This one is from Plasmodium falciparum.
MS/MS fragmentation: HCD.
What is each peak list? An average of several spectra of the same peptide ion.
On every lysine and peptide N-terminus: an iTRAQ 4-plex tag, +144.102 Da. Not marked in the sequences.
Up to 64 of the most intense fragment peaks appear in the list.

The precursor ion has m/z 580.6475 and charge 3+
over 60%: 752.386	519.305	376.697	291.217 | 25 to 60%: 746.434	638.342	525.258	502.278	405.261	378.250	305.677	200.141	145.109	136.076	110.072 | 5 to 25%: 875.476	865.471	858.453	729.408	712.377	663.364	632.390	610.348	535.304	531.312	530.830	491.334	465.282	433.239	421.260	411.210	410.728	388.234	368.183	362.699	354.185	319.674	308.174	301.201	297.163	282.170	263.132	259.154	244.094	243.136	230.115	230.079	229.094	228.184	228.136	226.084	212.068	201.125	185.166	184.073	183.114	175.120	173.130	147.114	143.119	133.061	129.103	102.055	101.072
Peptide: HENINIENINNK [confident, 99%]
Calculated monoisotopic mass: 1738.9206 Da | Residues whose order the peaks leave open: none
Fragment annotation: 102.06 -> E immonium; 110.07 -> H immonium; 145.11 -> whole tag; 200.14 -> internal NI-CO; 226.08 -> internal EN-H2O; 228.14 -> internal NI; 229.09 -> internal NN; 243.14 -> internal IE; 244.09 -> internal EN; 263.13 -> b3++; 282.17 -> b1; 291.22 -> y1; 319.67 -> b4++; 368.18 -> b5-NH3++; 376.70 -> b5++; 388.23 -> y2-NH3; 405.26 -> y2; 411.21 -> b2; 433.24 -> b6++; 502.28 -> y3-NH3; 519.31 -> y3; 525.26 -> b3; 610.35 -> a4; 632.39 -> y4; 638.34 -> b4; 729.41 -> y5-NH3; 746.43 -> y5; 752.39 -> b5; 858.45 -> y6-NH3; 865.47 -> b6; 875.48 -> y6